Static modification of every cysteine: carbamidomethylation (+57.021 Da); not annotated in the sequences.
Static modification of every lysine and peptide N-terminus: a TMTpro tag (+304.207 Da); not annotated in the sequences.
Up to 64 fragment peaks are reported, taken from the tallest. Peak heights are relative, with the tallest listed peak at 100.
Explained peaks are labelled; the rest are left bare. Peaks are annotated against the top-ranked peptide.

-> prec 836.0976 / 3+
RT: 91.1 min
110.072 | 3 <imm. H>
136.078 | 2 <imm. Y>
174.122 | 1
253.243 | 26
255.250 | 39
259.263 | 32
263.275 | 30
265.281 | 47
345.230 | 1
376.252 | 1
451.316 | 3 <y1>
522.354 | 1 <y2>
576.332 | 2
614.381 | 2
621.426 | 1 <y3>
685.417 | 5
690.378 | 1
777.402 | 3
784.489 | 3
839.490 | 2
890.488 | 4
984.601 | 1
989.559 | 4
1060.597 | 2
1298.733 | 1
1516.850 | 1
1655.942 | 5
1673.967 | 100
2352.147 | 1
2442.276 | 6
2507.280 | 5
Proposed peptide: TVYGGGCSEMLM(ox)AHAVAK
Match probability: 35%
Other possibilities: TVYGGGCSEM(ox)LMAHAVAK (prob. 25%)
These differ only in where the modification sits.
Observed mass: 2505.271 Da

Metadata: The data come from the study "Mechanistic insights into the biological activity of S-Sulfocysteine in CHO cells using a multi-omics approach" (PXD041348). This one is from Cricetulus griseus. Conditions of this sample: run type: fraction series; strain: CHO-K1 GS; material: cells; extract: tryptic peptides, high pH reversed-phase fraction; fraction: fraction 3. Protein digestion was performed with trypsin. Note that the instrument was timsTOF Pro.